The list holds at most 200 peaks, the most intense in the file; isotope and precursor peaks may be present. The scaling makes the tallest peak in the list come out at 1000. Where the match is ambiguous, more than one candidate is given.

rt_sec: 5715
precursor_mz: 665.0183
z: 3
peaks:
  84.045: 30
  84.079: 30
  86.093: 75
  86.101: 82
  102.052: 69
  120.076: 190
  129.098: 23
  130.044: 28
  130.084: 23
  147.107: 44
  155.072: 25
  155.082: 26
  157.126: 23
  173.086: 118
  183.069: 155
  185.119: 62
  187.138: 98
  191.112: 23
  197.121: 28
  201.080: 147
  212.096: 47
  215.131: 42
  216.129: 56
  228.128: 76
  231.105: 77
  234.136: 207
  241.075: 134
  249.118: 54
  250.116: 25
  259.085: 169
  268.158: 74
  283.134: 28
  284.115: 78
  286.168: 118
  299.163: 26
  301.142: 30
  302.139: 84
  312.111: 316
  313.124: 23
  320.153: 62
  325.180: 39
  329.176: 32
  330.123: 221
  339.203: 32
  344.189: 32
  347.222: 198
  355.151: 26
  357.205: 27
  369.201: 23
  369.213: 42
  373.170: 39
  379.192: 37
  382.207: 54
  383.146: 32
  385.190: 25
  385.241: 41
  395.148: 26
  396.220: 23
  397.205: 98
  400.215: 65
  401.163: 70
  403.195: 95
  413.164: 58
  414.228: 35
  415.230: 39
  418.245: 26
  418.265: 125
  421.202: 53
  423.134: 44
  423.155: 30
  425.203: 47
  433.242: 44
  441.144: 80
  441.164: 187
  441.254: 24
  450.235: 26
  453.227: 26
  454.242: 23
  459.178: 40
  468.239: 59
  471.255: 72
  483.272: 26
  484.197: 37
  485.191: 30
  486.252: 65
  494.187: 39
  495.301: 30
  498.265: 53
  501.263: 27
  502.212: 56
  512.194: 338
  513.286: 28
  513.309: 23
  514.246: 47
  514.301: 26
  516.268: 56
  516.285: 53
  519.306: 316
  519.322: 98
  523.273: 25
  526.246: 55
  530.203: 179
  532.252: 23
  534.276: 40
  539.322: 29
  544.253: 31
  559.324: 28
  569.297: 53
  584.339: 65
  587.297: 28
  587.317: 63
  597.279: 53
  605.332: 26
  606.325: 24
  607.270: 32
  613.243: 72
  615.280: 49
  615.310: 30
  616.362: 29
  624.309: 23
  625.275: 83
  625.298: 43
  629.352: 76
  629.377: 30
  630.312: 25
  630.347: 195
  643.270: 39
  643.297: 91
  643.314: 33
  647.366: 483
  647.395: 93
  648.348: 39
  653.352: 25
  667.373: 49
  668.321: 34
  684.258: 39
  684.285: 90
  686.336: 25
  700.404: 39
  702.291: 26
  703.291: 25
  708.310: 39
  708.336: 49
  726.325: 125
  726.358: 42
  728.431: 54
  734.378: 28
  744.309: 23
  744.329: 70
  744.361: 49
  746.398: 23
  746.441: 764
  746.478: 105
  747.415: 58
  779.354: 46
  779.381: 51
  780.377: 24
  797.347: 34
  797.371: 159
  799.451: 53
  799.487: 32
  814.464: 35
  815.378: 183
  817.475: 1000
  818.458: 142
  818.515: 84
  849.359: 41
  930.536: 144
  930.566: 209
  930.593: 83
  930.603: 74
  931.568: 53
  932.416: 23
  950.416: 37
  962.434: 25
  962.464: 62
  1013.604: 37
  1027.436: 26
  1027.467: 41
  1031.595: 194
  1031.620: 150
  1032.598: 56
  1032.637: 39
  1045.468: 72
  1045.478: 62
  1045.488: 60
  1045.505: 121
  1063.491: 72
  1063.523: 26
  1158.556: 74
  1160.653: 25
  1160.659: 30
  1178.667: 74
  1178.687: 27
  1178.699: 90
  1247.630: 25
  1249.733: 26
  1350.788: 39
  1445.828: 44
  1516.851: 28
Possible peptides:
  EAEEAVNAFTLAVETALSK (fairly high)
Modifications: none; Calculated monoisotopic mass: 1992.0052 Da; Cleavages seen: 8 of 18; Source protein: DNA-binding protein HU (HGK51_04090, A0ABD7CCD5); Position in protein: 21-39; Stretches of unproven order: E1-E3, E4-A5, V6-L11, L17-K19
Ion assignments: 512.194 b5-H2O+, 312.111 b3-H2O+, 519.306 y5+, 330.123 b3+, 347.222 y3+, 630.347 y6-H2O+, 441.164 b4-H2O+, 530.203 b5+, 818.458 y8+, 418.265 y4+, 302.139 a3+, 86.093 imm(L/I), 1045.468 b10-NH3+, 747.415 y7+, 216.129 y2-H2O+, 502.212 a5+, 1445.828 y14-H2O+, 648.348 y6+, 84.079 imm(K-NH3), 130.084 y1-NH3+

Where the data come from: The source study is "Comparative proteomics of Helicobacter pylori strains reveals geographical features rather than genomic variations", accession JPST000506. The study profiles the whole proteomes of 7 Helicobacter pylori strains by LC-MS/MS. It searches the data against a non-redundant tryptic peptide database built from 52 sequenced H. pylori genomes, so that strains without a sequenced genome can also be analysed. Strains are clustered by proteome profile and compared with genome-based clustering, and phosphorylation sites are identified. Experimental condition: organism: Helicobacter pylori. Digestion was done with trypsin.